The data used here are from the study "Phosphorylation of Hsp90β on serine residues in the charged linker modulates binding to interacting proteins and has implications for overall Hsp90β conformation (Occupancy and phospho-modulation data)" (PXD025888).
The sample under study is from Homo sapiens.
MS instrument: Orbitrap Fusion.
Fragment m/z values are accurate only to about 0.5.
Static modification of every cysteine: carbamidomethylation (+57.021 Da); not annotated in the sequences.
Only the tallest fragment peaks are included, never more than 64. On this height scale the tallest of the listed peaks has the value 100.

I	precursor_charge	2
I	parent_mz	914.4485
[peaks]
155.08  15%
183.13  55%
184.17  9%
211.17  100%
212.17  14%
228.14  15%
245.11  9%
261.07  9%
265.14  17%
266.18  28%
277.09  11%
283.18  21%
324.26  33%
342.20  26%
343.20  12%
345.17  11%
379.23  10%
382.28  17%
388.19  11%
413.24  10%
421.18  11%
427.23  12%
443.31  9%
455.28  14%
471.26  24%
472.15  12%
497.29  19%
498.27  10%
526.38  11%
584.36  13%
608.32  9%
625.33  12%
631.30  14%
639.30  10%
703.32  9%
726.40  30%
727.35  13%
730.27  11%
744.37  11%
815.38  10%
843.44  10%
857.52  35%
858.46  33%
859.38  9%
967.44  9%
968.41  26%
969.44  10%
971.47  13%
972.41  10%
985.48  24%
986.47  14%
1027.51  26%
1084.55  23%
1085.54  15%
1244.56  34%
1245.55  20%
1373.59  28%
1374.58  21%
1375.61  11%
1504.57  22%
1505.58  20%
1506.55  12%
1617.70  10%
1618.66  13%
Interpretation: LPLMECVQMTQDVQK(+8.01) (prob. 0.99)
Modified residues: a heavy SILAC label on K15
Monoisotopic mass: 1826.8820 Da
Precursor error: +0.2 ppm
Matched intensity: 67%
Backbone bonds with an ion: 13 of 14
Protein match: ATP-dependent 6-phosphofructokinase, platelet type (PFKP, Q01813)
Measured neutral mass: 1826.882 Da
Order not shown by the fragments: L1-P2
Peak annotations:
b2	211.17
a2	183.13
y7	857.52
y10	1244.56
b3	324.26
y6	726.40
y2-NH3	266.18
y11	1373.59
y8-NH3	968.41
y8	985.48
y9	1084.55
y12	1504.57
y2	283.18
y11 isotope	1374.58
y10 isotope	1245.55
y12 isotope	1505.58
y4	497.29
y2-H2O	265.14
y3	382.28
y9 isotope	1085.54
y1	155.08
y8 isotope	986.47
b4	455.28
y6 isotope	727.35
b5	584.36
b8	971.47
y5	625.33
a4	427.23
b6	744.37
a7	815.38
b7	843.44
y8-NH3 isotope	969.44
y13	1617.70
y8-H2O	967.44
y5-NH3	608.32